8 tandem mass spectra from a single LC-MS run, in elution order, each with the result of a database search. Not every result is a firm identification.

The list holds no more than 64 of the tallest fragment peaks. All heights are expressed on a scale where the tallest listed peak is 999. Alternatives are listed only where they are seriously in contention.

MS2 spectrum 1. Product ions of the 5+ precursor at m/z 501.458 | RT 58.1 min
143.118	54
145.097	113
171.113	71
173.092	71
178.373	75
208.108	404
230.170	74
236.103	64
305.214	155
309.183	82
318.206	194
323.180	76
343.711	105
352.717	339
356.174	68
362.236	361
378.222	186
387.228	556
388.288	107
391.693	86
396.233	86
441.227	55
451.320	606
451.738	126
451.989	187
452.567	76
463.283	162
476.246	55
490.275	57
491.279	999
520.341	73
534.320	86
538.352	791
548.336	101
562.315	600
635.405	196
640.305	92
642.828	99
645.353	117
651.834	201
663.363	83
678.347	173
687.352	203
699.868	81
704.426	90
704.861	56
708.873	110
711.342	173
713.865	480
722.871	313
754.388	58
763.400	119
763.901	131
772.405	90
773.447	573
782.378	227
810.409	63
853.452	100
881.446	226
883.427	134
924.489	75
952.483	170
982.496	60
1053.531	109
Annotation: b2 (491.279), y2 (538.352), y1 (451.320), b3 (562.315), b12-H2O^2+ (713.865), b1 (362.236), y4-H3PO4^2+ (352.717), b12^2+ (722.871), b11^2+ (687.352), b10^2+ (651.834), y3 (635.405), y3^2+ (318.206), b11-H2O^2+ (678.347), a2 (463.283), cleaved tag (305.214), b13-H2O^2+ isotope (763.901), b13-H2O^2+ (763.400), b4-H2O (645.353), AT-CO internal (145.097), b10-H2O^2+ (642.828), y4-H3PO4 (704.426), b13^2+ (772.405), a3 (534.320), y5-H3PO4^2+ (396.233), b4 (663.363), y2-H2O (520.341), AT internal (173.092), AV internal (171.113), AV-CO internal (143.118)
Sequence: [TMTpro]-GEATAERPGEAAVASS[Phospho]PSK[TMTpro]
Estimated confidence: 0.98
Species: Mus musculus

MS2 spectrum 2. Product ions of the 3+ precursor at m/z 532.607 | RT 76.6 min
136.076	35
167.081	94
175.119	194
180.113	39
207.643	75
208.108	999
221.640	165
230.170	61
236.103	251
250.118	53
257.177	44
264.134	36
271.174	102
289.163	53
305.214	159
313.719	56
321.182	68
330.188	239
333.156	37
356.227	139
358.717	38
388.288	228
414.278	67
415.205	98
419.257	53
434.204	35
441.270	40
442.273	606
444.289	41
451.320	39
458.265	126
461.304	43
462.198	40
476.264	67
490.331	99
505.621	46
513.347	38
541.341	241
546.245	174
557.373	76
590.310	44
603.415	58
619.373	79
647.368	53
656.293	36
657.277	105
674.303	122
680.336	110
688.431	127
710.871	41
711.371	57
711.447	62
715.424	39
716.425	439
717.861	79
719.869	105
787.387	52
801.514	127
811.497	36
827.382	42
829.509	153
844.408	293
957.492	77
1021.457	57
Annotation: y4-H3PO4^2+ (208.108), b1 (442.273), y8-H3PO4 (844.408), b2 (541.341), y1 (175.119), y5-H3PO4 (546.245), b1^2+ (221.640), cleaved tag (305.214), b4^2+ (356.227), y6-H3PO4 (674.303), b2^2+ (271.174), y4-H3PO4 (415.205), y9-H3PO4 (957.492), a1 (414.278), b4 (711.447), y2 (289.163), y7-H3PO4 (787.387), a2 (513.347)
Sequence: [TMTpro]-HVIGLQMGS[Phospho]NR
Estimated confidence: 0.99
Species: Mus musculus

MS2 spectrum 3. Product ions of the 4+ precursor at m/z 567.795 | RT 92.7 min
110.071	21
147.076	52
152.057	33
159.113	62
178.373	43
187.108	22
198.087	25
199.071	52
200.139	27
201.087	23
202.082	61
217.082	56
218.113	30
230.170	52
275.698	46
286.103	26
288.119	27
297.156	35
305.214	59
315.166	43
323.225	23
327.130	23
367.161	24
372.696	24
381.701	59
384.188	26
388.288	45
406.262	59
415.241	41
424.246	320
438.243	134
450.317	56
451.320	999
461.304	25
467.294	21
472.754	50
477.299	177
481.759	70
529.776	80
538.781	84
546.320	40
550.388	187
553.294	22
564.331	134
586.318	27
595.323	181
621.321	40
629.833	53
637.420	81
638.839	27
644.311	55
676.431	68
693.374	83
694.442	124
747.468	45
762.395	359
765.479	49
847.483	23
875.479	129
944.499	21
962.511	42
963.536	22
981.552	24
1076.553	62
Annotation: y1 (451.320), b5-H3PO4 (762.395), y2 (550.388), b2 (477.299), b3 (564.331), b6-H3PO4 (875.479), y4 (694.442), b4 (693.374), y3 (637.420), y4-H2O (676.431), SV-CO internal (159.113), b8-H3PO4 (1076.553), SN internal (202.082), cleaved tag (305.214), b1 (406.262), SE internal (217.082), SE-H2O internal (199.071), y5 (765.479), y2^2+ (275.698), y5-H2O (747.468), ISN internal (315.166), b7-H3PO4 (962.511), b3-H2O (546.320), ISN-H2O internal (297.156), ASE internal (288.119), y7 (981.552), EA internal (201.087), y7-H2O (963.536), SV internal (187.108)
Sequence: [TMTpro]-TASES[Phospho]ISNLSEAGSVK[TMTpro]
Estimated confidence: 0.99
Species: Mus musculus

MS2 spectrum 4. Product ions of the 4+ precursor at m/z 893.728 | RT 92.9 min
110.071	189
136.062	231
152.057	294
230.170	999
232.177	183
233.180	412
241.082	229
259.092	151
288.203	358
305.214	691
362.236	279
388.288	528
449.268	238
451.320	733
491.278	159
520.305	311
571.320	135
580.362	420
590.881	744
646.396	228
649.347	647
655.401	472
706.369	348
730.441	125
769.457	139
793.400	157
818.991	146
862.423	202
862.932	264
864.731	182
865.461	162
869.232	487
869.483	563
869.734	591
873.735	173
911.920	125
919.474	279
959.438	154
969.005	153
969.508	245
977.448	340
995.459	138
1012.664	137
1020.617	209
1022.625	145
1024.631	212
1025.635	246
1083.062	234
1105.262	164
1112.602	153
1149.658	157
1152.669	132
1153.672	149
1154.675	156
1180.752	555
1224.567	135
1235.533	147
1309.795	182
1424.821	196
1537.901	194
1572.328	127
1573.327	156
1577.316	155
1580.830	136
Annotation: y5^2+ (590.881), y1 (451.320), cleaved tag (305.214), b4 (649.347), parent-H3PO4^4+ 2nd isotope (869.734), parent-H3PO4^4+ isotope (869.483), y5 (1180.752), parent-H3PO4^4+ (869.232), y6^2+ (655.401), y2 (580.362), b5 (706.369), b8-H3PO4 (977.448), b3 (520.305), b1 (362.236), b13-H3PO4^2+ (919.474), b12-H3PO4^2+ (862.932), b14-H3PO4^2+ isotope (969.508), b2 (449.268), b16-H3PO4^2+ (1083.062), EE-H2O internal (241.082), y6-H2O^2+ (646.396), b7-H3PO4 (862.423), y7 (1424.821), y8 (1537.901), y6 (1309.795), b6 (793.400), b14-H3PO4^2+ (969.005), EE internal (259.092), b10-H3PO4 (1235.533), y9^2+ (818.991), y8^2+ (769.457), y3 (1012.664), EPAK[TMTpro] internal (730.441), b12^2+ (911.920)
Sequence: [TMTpro]-GSAEGSS[Phospho]DEEGK[TMTpro]LVIDEPAK[TMTpro]EK[TMTpro]
Estimated confidence: 0.90
Lower-ranked matches: [TMTpro]-GSAEGS[Phospho]SDEEGK[TMTpro]LVIDEPAK[TMTpro]EK[TMTpro] (0.10)
Species: Mus musculus

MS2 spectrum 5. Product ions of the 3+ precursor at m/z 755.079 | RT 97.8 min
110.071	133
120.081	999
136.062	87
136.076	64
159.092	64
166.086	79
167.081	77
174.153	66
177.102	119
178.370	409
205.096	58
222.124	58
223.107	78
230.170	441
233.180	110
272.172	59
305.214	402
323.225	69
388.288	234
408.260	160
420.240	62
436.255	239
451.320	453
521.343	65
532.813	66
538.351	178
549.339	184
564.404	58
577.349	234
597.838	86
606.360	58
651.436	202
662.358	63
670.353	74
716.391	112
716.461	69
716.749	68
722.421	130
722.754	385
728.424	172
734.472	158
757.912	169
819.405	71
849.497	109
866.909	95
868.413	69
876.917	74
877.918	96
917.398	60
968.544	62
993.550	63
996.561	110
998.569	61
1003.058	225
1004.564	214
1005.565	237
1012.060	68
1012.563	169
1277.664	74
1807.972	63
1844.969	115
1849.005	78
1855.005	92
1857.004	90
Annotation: y1 (451.320), cleaved tag (305.214), b1 (436.255), b5^2+ (577.349), y3 (651.436), b2 (549.339), y2 (538.351), b8-H3PO4^2+ (757.912), y6-H3PO4 (1012.563), a1 (408.260), y4-H3PO4 (734.472), parent-H3PO4^3+ (722.421), b7^2+ (716.391), y5-H3PO4 (849.497), a2 (521.343), immonium Y (136.076), b3 (606.360)
Sequence: [TMTpro]-MIGK[TMTpro]DYDT[Phospho]LSK[TMTpro]
Estimated confidence: 0.99
Species: Mus musculus

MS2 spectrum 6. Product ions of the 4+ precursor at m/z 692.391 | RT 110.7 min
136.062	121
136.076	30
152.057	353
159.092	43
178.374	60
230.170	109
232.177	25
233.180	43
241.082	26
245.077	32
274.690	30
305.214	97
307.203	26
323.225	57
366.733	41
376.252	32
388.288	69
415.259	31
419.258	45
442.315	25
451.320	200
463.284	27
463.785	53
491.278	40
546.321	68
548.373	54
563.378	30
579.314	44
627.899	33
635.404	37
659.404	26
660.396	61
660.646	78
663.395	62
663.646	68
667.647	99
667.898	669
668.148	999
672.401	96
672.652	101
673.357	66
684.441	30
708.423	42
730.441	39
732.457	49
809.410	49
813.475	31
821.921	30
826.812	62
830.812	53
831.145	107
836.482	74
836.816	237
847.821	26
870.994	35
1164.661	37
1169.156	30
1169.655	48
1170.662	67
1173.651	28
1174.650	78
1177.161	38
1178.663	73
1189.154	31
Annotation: parent-H3PO4^4+ isotope (668.148), parent-H3PO4^4+ (667.898), y1 (451.320), cleaved tag (305.214), b3-H3PO4 (546.321), y12^3+ (708.423), y9^2+ (870.994), y5^2+ (627.899), b1 (376.252), y6^2+ (684.441), y4^2+ (563.378), b2 (463.284), b4-H3PO4 (659.404), y2^2+ (442.315)
Sequence: [TMTpro]-AST[Phospho]LLRDEELEEIK[TMTpro]K[TMTpro]
Estimated confidence: 0.90
Lower-ranked matches: [TMTpro]-AS[Phospho]TLLRDEELEEIK[TMTpro]K[TMTpro] (0.05)
Species: Mus musculus

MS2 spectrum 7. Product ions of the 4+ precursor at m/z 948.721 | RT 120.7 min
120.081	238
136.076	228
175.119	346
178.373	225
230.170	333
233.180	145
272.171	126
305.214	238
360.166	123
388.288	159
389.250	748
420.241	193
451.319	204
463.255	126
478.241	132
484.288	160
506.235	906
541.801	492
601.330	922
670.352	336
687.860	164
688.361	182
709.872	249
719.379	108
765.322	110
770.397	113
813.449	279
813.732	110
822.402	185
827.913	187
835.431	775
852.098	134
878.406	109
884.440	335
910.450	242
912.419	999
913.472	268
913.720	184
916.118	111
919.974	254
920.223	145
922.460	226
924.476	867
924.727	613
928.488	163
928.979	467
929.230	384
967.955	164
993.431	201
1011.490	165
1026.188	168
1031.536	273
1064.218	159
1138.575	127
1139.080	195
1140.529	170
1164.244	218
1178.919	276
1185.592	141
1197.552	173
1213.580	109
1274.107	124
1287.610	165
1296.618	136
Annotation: b8 (912.419), y5 (601.330), b4 (506.235), y3 (389.250), y1 (175.119), y6-H3PO4 (670.352), b16^2+ (1031.536), y12-H3PO4^2+ (709.872), cleaved tag (305.214), immonium Y (136.076), b18^2+ isotope (1139.080), b11 (1197.552), b10 (1140.529), b9 (1011.490), a4 (478.241), b18^2+ (1138.575)
Sequence: [Acetyl]-SYGRPPPDVEGMTSLK[TMTpro]VDNLTYRTS[Phospho]PDTLR
Estimated confidence: 0.40
Lower-ranked matches: [Acetyl]-SYGRPPPDVEGMTSLK[TMTpro]VDNLT[Phospho]YRTSPDTLR (0.35); [Acetyl]-SYGRPPPDVEGMTSLK[TMTpro]VDNLTYRT[Phospho]SPDTLR (0.15)
Species: Mus musculus

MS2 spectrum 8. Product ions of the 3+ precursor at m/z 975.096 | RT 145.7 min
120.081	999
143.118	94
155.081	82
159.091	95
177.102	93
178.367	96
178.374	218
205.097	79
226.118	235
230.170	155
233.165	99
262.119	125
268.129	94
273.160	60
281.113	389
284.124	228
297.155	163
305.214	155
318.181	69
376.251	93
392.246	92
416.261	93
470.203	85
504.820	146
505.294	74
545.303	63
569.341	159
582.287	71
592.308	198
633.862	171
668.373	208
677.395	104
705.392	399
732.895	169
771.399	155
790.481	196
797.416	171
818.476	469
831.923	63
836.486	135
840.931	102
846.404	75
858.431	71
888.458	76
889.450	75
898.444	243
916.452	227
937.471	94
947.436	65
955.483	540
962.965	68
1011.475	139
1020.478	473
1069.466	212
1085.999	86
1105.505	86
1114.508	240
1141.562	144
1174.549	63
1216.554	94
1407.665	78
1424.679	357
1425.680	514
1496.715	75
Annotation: immonium F (120.081), b13-H3PO4^2+ (1020.478), y2 (281.113), b11-H3PO4^2+ (898.444), b15-H3PO4^2+ (1114.508), b13^2+ (1069.466), b7-H3PO4^2+ (668.373), b6^2+ (633.862), b9-H3PO4^2+ (797.416), b8-H3PO4^2+ (732.895), b5^2+ (569.341), cleaved tag (305.214), b4^2+ (504.820), GFG internal (262.119), b10-H3PO4^2+ (840.931), b17-H3PO4^2+ (1216.554), b1 (376.251), b14-H3PO4^2+ (1085.999), b9^2+ (846.404), b2 (505.294), FGL internal (318.181), b12-H3PO4^2+ (962.965), b11^2+ (947.436)
Sequence: [TMTpro]-AEAK[TMTpro]EES[Phospho]EESDEDMGFGLFD
Estimated confidence: 0.99
Species: Mus musculus

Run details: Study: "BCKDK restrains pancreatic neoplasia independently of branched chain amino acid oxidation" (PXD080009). Derived from Mus musculus. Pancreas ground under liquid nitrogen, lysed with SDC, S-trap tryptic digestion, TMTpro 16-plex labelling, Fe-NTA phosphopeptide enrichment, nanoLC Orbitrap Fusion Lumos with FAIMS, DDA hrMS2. Experimental condition: material: pancreas tissue; extract: phosphopeptide enrichment (Fe-NTA). The enzyme used for digestion was trypsin. These are HCD spectra acquired on Orbitrap Fusion Lumos.